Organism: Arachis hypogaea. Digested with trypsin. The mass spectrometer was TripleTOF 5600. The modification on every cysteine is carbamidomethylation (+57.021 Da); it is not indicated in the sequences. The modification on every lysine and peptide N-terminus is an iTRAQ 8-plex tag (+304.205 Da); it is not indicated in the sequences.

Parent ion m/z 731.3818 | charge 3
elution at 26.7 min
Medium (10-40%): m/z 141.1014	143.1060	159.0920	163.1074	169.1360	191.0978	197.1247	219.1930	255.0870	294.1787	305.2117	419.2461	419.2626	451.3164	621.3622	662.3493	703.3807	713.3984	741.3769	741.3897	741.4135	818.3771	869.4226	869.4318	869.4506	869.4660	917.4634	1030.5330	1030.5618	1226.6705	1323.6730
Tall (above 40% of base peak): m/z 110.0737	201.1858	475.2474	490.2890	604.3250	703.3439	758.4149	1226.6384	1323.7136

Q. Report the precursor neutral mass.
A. 2191.124 Da, calculated as (m/z − 1.00728) × 3.

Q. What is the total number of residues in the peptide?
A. Its length is 16 residues.

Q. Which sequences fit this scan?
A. NANHQPPVLVDLDWNR 99%

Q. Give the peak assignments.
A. 110.0737 (immonium H) | 159.0920 (immonium W) | 294.1787 (int(PPV)) | 305.2117 (intact tag) | 419.2626 (b1) | 475.2474 (y3) | 490.2890 (b2) | 604.3250 (b3) | 621.3622 (int(PPVLVD)) | 662.3493 (y11 2+) | 703.3439 (y5) | 713.3984 (a4) | 741.3897 (b4) | 818.3771 (y6) | 869.4506 (b5) | 917.4634 (y7) | 1030.5330 (y8) | 1226.6384 (y10) | 1323.7136 (y11)

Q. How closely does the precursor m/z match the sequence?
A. The calculated value is m/z 731.3886, and the resulting error is -9.4 ppm.

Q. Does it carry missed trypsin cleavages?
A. Zero.